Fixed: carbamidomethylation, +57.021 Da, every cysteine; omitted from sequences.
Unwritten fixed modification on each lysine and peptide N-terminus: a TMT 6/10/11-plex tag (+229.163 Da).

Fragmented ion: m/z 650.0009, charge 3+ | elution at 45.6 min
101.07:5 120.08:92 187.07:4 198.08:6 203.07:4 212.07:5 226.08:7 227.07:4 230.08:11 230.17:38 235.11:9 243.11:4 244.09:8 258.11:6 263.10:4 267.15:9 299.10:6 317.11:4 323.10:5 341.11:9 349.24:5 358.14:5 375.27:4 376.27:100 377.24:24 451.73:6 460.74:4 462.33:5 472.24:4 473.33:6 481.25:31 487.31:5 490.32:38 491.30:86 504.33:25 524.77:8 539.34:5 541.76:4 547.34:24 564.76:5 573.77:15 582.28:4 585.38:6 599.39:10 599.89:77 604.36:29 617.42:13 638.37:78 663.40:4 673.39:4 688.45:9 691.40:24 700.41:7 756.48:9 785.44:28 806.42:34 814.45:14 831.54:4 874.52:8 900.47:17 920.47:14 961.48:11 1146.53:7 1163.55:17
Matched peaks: 376.27 is y(1), 491.30 is y(2), 638.37 is y(3), 785.44 is y(4), 900.47 is y(5), 377.24 is b(1), 490.32 is b(2), 547.34 is b(3), 604.36 is b(4), 691.40 is b(5), 806.42 is b(6), 920.47 is b(7), 1163.55 is b(9), 673.39 is b(5)-18, 1146.53 is b(9)-17, 349.24 is a(1), 462.33 is a(2), 663.40 is a(5), 203.07 is internal-SD, 230.08 is internal-DN, 235.11 is internal-DF-28, 243.11 is internal-NQ, 244.09 is internal-QD, 263.10 is internal-DF, 299.10 is internal-SDN-18, 317.11 is internal-SDN, 358.14 is internal-DNQ, 101.07 is imm Q, 120.08 is imm F, 230.17 is cleaved tag
What it could be: {"FIGGSDNQDFFDK": "99%"}
PTMs: only the fixed ones
Monoisotopic mass: 1946.9780 Da
Cleavages seen: 12 of 12
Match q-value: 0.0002
Precursor neutral mass: 1946.981 Da
Residues the ladder does not order: none
Likely co-fragmented peptide: ELLDNM[+15.9949]LGEALQK (3+), giving 504.33 is y(2), 585.38 is b(3), 617.42 is y(3), 688.45 is y(4), 700.41 is b(4), 814.45 is b(5), 874.52 is y(6), 961.48 is b(6)

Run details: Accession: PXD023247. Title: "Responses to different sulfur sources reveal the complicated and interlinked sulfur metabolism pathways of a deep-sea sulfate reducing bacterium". Sample source (organism): Oceanidesulfovibrio marinus. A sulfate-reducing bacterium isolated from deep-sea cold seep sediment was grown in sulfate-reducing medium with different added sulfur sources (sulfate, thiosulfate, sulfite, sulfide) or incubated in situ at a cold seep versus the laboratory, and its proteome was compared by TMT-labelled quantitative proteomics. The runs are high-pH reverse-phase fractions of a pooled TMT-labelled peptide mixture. Digest: trypsin. The mass spectrometer used was Q Exactive Plus, with HCD as the fragmentation method.